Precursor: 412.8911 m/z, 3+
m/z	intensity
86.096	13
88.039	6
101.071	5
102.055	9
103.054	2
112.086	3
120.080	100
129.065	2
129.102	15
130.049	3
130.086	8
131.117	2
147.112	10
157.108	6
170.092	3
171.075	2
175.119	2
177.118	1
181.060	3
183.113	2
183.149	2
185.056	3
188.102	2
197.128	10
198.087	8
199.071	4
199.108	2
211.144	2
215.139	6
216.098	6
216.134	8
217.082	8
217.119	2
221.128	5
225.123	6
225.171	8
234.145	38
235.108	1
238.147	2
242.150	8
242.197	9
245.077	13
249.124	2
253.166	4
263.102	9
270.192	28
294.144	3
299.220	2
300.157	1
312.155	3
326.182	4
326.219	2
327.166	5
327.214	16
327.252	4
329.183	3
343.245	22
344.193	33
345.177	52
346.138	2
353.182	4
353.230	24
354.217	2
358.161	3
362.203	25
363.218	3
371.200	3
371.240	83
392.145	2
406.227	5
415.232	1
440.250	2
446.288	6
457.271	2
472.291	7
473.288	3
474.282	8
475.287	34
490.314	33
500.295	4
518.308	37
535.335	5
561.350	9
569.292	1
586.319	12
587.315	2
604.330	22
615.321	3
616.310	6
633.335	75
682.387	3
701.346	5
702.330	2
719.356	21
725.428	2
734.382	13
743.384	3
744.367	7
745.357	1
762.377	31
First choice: RLTFDEIQSK, 99%
Formula: C54H89N15O18; Calculated mass: 1235.6510 Da; Mass error: +0.4 ppm; Explained intensity: 84%; Bonds covered: 8 of 9; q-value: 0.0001; Observed mass: 1235.651 Da
Fragment assignments:
86.096,Imm-L/I
88.039,Imm-D
101.071,Imm-Q
102.055,Imm-E
112.086,Imm-R-NH3
120.080,Imm-F
129.102,y1-H2O
130.086,y1-NH3
147.112,y1
177.118,b3-H2O^2+
188.102,internal-QS-CO
197.128,internal-LT-H2O
198.087,internal-QS-H2O
215.139,internal-LT
216.098,internal-QS
216.134,y2-H2O
217.082,internal-DE-CO
217.119,y2-NH3
221.128,internal-TF-CO
234.145,y2
235.108,internal-FD-CO
238.147,y4^2+
242.150,internal-IQ
242.197,a2
245.077,internal-DE
249.124,internal-TF
253.166,b2-NH3
263.102,internal-FD
270.192,b2
329.183,internal-IQS
343.245,a3
344.193,y3-H2O
345.177,y3-NH3
353.230,b3-H2O
354.217,b3-NH3
358.161,internal-DEI
362.203,y3
371.240,b3
392.145,internal-FDE
475.287,y4
490.314,a4
500.295,b4-H2O
518.308,b4
586.319,y5-H2O
604.330,y5
615.321,b5-H2O
616.310,b5-NH3
633.335,b5
701.346,y6-H2O
702.330,y6-NH3
719.356,y6
734.382,a6
744.367,b6-H2O
745.357,b6-NH3
762.377,b6

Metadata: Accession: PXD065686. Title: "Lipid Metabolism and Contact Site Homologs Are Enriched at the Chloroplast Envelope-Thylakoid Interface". The sample was obtained from Lathyrus oleraceus. Pea chloroplasts were lysed, and membranes were separated on discontinuous then continuous sucrose gradients. Fractions were TCA-precipitated, gel-loaded and digested in-gel with trypsin. Peptides were run by nano-LC-MS/MS on a CSH C18 column with an Orbitrap Eclipse and searched with Mascot. Proteolytic enzyme: trypsin. Acquisition instrument: Orbitrap Eclipse.